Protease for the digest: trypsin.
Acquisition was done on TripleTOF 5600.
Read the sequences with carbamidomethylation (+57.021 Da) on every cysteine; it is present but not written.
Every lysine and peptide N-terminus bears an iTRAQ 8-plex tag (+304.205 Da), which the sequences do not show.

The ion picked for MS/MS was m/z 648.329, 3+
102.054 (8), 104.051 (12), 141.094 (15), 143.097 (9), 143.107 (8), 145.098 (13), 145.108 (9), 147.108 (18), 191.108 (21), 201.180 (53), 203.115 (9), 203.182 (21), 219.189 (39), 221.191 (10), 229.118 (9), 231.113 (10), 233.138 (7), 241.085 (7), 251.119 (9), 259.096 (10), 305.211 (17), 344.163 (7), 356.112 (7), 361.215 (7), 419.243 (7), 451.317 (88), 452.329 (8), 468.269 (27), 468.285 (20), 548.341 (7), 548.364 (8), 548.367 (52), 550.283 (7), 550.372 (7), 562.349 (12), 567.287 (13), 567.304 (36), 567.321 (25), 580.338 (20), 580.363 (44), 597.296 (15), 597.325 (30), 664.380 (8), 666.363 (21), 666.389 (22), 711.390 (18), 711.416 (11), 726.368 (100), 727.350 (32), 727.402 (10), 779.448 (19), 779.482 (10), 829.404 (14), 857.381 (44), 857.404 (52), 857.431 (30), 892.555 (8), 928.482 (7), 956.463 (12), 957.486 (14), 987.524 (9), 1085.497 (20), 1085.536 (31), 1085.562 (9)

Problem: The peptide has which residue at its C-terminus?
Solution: That is lysine (K).

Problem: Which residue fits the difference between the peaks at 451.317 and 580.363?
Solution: Gap: 129.046 | Match: glutamate (E) | Residue mass: 129.043

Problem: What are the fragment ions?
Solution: 451.32 is y1 +K | 580.36 is y2 +E | 711.39 is y3 +M | 987.52 is y5 +EF | 468.27 is b1 +Y | 597.33 is b2 +E | 726.37 is b3 +E | 857.40 is b4 +M | 956.46 is b5 +V | 1085.50 is b6 +E | 562.35 is y2-H2O | 829.40 is a4 | 102.05 is Imm-E | 104.05 is Imm-M | 305.21 is tag ion

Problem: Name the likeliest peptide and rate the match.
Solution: YEEMVEFMEK (0.90)

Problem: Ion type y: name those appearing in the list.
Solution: y1, y2, y3 and y5.

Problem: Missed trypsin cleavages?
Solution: Zero missed sites.

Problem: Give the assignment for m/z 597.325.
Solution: The annotation at m/z 597.325 is b2, which stands for the first 2 residues (YE), charge 1+.